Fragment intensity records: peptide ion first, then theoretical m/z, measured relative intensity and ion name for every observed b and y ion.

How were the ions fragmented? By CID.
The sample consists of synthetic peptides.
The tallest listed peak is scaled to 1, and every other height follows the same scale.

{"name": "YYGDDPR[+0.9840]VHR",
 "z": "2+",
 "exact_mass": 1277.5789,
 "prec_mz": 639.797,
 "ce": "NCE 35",
 "peak_list": [[312.178,0.27,"y2"],[327.134,0.26,"b2"],[333.196,0.08,"y5²⁺"],[384.155,0.06,"b3"],[390.709,0.10,"y6²⁺"],[411.246,0.21,"y3"],[448.223,0.02,"y7²⁺"],[476.733,0.46,"y8²⁺"],[499.182,0.23,"b4"],[558.265,0.29,"y9²⁺"],[568.331,0.05,"y4"],[614.209,0.82,"b5"],[665.384,1.00,"y5"],[780.411,0.29,"y6"],[868.347,0.03,"b7"],[895.438,0.06,"y7"],[952.460,0.46,"y8"],[967.416,0.08,"b8"],[1104.474,0.06,"b9"],[1115.523,0.01,"y9"]]}

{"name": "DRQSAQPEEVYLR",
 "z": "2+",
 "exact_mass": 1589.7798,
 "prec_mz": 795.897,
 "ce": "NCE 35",
 "peak_list": [[272.135,0.01,"b2"],[451.266,0.02,"y3"],[550.335,0.10,"y4"],[558.263,0.01,"b5"],[679.377,0.08,"y5"],[686.322,0.08,"b6"],[738.384,1.00,"y12²⁺"],[905.473,0.18,"y7"],[912.417,0.06,"b8"],[1033.531,0.04,"y8"],[1041.460,0.10,"b9"],[1104.568,0.03,"y9"],[1140.528,0.04,"b10"],[1191.600,0.04,"y10"],[1303.591,0.04,"b11"],[1319.659,0.05,"y11"],[1416.675,0.04,"b12"]]}

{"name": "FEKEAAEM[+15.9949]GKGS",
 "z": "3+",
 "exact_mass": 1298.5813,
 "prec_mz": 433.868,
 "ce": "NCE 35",
 "peak_list": [[163.071,0.03,"y2"],[248.115,0.11,"y5²⁺"],[277.118,0.31,"b2"],[291.166,0.04,"y3"],[303.150,0.19,"b5²⁺"],[312.637,0.18,"y6²⁺"],[338.669,0.21,"b6²⁺"],[348.188,0.56,"y4"],[383.674,0.03,"y8²⁺"],[403.190,0.42,"b7²⁺"],[405.213,0.04,"b3"],[476.708,0.13,"b8²⁺"],[495.223,0.53,"y5"],[505.218,0.01,"b9²⁺"],[512.242,1.00,"y10²⁺"],[534.256,0.05,"b4"],[569.266,0.07,"b10²⁺"],[576.764,0.50,"y11²⁺"],[597.777,0.08,"b11²⁺"],[605.293,0.12,"b5"],[624.266,0.18,"y6"],[676.330,0.30,"b6"],[695.303,0.02,"y7"],[805.373,0.07,"b7"],[895.383,0.01,"y9"]]}